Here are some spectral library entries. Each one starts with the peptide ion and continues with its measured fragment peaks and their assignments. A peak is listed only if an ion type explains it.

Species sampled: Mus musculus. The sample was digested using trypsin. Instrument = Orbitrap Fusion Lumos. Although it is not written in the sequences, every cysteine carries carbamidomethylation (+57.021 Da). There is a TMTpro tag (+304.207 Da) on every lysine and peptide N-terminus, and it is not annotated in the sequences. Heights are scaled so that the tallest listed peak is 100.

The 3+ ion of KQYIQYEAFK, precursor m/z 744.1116
```
101.072; 19% imm Q
120.081; 67% imm F
136.076; 15% imm Y
305.217; 39% tag ion
348.155; 28% int(EAF)
433.297; 22% b2^2
451.322; 100% y1
514.826; 38% b3^2
571.369; 19% b4^2
598.391; 25% y2
635.401; 25% b5^2
669.427; 26% y3
716.933; 13% b6^2
781.454; 17% b7^2
798.476; 20% y4
961.538; 17% y5
```
Certainty: 0.99

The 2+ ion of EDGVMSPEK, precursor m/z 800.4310
```
434.255; 29% b1
451.327; 60% y1
549.285; 44% b2
606.314; 44% b3
677.408; 100% y3
705.369; 49% b4
836.405; 35% b5
```
Certainty: 0.99

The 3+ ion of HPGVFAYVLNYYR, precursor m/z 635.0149
```
110.072; 16% imm H
120.081; 65% imm F
136.076; 57% imm Y
155.082; 26% int(PG)
175.120; 29% y1
298.678; 57% b3^2
305.216; 27% tag ion
348.213; 28% b4^2
414.280; 38% a1
442.275; 100% b1
457.268; 14% b6^2
728.378; 16% y5
827.446; 11% y6
990.516; 17% y7
```
Certainty: 0.99

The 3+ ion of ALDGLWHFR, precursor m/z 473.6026
```
110.072; 48% imm H
120.082; 9% imm F
158.092; 7% y1-17
159.092; 100% imm W
175.119; 37% y1
229.121; 6% int(LD)
230.128; 20% y3^2
257.141; 11% int(HF-28)
285.135; 12% int(HF)
305.162; 6% y2-17
305.217; 12% tag ion
314.655; 17% y4-17^2
322.190; 36% y2
324.147; 24% int(WH)
348.259; 15% a1
376.253; 60% b1
442.222; 16% y3-17
459.248; 66% y3
471.217; 5% int(WHF)
489.337; 37% b2
604.362; 34% b3
628.298; 7% y4-17
645.329; 54% y4
661.387; 63% b4
746.480; 16% a5
774.473; 13% b5
815.440; 14% y6
930.464; 11% y7
1043.542; 5% y8
```
Certainty: 0.99